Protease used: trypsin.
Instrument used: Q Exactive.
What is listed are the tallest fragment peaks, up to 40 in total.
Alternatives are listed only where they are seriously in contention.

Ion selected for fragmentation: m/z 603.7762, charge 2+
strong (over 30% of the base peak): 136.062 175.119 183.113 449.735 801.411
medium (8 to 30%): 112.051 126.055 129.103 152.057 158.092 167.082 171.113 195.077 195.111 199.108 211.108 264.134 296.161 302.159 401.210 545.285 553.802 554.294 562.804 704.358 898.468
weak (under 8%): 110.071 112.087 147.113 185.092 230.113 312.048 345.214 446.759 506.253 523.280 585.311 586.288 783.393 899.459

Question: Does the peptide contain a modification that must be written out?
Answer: Yes, specifically acetylation on the N-terminus and phosphorylation on S1.

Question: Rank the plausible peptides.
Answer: [+42.0106]-S[+79.9663]VPPTPTTER (99%)

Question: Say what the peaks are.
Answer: R-NH3 immonium 112.087, y1-NH3 158.092, int PT-CO 171.113, y1 175.119, int PP 195.111, int PT 199.108, b2-H3PO4 211.108, int PPT 296.161, y5²⁺ 302.159, y7²⁺ 401.210, y8²⁺ 449.735, y4 506.253, y5-NH3 586.288, y6 704.358, y7-H2O 783.393, y7 801.411, y8 898.468

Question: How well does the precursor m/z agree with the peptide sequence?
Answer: The theoretical value, m/z 603.7737, yields a relative error of +4.1 ppm.